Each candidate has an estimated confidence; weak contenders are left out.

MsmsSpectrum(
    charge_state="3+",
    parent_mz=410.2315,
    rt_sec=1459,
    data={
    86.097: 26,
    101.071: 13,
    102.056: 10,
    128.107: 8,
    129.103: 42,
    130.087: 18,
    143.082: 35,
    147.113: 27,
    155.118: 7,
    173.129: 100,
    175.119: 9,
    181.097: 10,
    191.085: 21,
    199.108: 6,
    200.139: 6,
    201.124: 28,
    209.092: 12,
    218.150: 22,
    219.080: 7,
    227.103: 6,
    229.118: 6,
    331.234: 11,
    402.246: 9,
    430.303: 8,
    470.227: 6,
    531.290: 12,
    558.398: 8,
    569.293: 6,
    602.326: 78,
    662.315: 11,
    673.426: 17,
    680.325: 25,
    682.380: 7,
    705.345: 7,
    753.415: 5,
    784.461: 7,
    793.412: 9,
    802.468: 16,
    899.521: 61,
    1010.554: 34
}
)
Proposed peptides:
#1 TVEPEDKVIAK (prob. 0.99)
Modified residues: none
Calculated monoisotopic mass: 1227.6711 Da
Precursor error: +1.3 ppm
Bond coverage: 9 of 10
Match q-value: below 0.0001
Explained peaks: a2+ (173.129), y8+ (899.521), y1-H2O+ (129.103), y9-H2O+ (1010.554), b2+ (201.124), y1+ (147.113), imm L/I (86.097), y2+ (218.150), y1-NH3+ (130.087), y6+ (673.426), y7+ (802.468), internal-EP-H2O (209.092), y3+ (331.234), imm E (102.056), y5+ (558.398), y4+ (430.303), y7-H2O+ (784.461), internal-PEDKVI (682.380), internal-EP-CO (199.108), internal-EP (227.103), y2-H2O+ (200.139), internal-PEDKV (569.293), internal-VE (229.118), internal-PEDK (470.227)

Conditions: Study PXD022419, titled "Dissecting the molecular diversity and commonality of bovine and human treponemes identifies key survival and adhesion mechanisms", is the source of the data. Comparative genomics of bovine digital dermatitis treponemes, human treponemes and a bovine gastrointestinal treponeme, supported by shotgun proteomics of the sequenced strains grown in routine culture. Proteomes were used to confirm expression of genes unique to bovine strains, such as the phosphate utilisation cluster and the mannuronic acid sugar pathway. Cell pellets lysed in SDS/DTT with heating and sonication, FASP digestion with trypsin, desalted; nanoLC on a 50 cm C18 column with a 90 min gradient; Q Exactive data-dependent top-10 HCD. Sample details: organism: Treponema phagedenis; material: cell pellet. Cleaved with trypsin. Acquired on Q Exactive.